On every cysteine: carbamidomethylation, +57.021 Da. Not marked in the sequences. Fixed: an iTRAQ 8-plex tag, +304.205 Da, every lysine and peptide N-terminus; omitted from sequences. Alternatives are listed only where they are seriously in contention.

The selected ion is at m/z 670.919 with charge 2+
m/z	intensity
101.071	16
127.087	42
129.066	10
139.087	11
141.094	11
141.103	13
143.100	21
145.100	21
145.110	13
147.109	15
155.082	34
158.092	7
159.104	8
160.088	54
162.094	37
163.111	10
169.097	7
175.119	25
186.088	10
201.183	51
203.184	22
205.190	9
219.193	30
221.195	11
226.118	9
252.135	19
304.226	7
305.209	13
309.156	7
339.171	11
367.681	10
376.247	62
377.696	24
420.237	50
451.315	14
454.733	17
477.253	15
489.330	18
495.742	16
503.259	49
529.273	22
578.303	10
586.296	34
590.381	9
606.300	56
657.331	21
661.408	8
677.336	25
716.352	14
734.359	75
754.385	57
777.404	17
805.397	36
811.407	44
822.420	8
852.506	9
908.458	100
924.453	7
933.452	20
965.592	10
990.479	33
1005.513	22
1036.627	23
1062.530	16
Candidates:
* AITATQK	50%
* other	50%
Measured neutral mass: 1339.823 Da
Assigned peaks: 101.071 = immonium Q, 305.209 = cleaved tag, 376.247 = b1+, 451.315 = y1+, 489.330 = b2+, 590.381 = b3+, 661.408 = b4+, 852.506 = y5+, 965.592 = y6+

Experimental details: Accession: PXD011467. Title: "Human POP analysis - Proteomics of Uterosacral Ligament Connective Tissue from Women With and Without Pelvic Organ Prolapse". Sample source (organism): Homo sapiens. Recorded for this sample: material: uterosacral ligament connective tissue. Protein cleavage by trypsin. The data come from Q Exactive.